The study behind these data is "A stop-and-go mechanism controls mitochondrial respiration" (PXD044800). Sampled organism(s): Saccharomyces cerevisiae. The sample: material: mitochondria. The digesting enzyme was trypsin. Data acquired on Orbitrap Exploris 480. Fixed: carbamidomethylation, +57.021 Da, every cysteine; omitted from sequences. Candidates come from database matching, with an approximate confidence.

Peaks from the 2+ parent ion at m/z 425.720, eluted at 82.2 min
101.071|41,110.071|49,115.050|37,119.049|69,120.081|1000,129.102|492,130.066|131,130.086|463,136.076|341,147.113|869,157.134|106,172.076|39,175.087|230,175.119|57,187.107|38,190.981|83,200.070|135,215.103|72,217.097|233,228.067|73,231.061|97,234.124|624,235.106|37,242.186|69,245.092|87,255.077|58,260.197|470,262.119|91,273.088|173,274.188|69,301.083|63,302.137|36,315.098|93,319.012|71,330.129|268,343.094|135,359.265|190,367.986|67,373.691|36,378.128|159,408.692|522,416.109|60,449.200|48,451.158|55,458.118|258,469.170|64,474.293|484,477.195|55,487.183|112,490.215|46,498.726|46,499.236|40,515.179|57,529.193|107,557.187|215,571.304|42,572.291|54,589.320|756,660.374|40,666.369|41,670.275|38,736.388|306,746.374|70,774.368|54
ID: NFDDVLK
Posterior probability: 0.99
Modifications: none; Calculated mass: 849.4232 Da; Bond coverage: 6 of 6; Source protein: Cytochrome b-c1 complex subunit Rieske, mitochondrial (RIP1, P08067); Residues: 38-44; Cleavage: one end was not made by the enzyme; Order taken from the database: none
Peak assignments: Imm-F (120.081); y1-H2O (129.102); y1-NH3 (130.086); y1 (147.113); int DV-CO (187.107); int DV (215.103); int DD (231.061); a2 (234.124); y2-H2O (242.186); b2-NH3 (245.092); y2 (260.197); b2 (262.119); int DDV (330.129); y3 (359.265); int FDD (378.128); y4 (474.293); int FDDV (477.195); y5-H2O (571.304); y5-NH3 (572.291); y5 (589.320); y6 (736.388)